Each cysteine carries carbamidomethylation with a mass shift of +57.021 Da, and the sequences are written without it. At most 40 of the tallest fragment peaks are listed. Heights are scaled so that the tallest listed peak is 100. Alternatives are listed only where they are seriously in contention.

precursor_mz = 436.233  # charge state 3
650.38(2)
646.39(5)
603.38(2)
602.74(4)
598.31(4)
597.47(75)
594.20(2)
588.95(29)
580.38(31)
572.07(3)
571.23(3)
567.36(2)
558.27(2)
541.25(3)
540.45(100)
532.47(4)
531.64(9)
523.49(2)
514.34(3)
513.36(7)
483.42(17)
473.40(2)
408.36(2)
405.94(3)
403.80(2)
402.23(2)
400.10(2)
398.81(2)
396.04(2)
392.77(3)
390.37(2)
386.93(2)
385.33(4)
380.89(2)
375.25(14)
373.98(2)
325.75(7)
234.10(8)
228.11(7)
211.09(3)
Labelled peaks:
m/z 385.33: y3
m/z 513.36: y5
m/z 650.38: y6
m/z 325.75: y6 2+
m/z 375.25: y7 2+
m/z 483.42: y9 2+
m/z 540.45: y10 2+
m/z 597.47: y11 2+
m/z 228.11: b2
m/z 211.09: b2-NH3
m/z 531.64: y10-H2O 2+ or y10-NH3 2+
m/z 514.34: y5 iso1
Potential peptides:
- INNSEVHGAPIR	very high, 99%
Bond coverage: 7 of 11; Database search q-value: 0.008; Source protein: Proline--tRNA ligase (proS, Q600Q7); Neutral mass: 1305.677 Da

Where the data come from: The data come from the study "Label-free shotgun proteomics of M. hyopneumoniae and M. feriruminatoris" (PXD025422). The study covers Mesomycoplasma hyopneumoniae 232 and Mycoplasma feriruminatoris. The sample: strain: 232; material: cells; medium: Hayflick medium without glucose with 0.5% sodium pyruvate; time: 48 h growth. The proteins were cleaved with trypsin. Instrument: LTQ Orbitrap Velos; fragmentation: CID. Fragment m/z values are accurate only to about 0.5.